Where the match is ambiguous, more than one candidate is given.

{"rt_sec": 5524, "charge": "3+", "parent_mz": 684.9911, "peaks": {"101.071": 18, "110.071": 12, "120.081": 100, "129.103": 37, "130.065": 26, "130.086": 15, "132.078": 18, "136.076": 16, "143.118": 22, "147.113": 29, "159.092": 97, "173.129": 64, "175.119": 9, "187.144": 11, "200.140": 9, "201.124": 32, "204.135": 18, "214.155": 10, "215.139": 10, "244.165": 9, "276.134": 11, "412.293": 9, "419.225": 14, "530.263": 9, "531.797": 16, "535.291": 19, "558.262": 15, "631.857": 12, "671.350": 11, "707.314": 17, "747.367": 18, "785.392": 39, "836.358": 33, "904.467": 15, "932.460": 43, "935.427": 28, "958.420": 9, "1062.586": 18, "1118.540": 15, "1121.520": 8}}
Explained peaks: 101.071 = immonium Q, 120.081 = immonium F, 129.103 = y1-H2O, 130.086 = y1-NH3, 147.113 = y1, 159.092 = immonium W, 204.135 = y2, 419.225 = y4, 530.263 = y5-NH3, 558.262 = b4, 671.350 = b5, 707.314 = y6, 785.392 = b6, 836.358 = y7, 904.467 = a7, 932.460 = b7, 935.427 = y8, 1118.540 = b8
Putative IDs:
1. (cam)-SRQEINFWVEC(cam)QSQGK	60%
2. SRQE(cam)INFWVEC(cam)QSQGK	5%
Precursor neutral mass: 2051.951 Da

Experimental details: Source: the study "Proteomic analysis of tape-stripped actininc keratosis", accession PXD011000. The material is from Homo sapiens. Sample details: material: skin stratum corneum (tape strip); clinical group: actinic keratosis lesion. Protease used: trypsin. Fragment spectra were generated by HCD and measured on Q Exactive.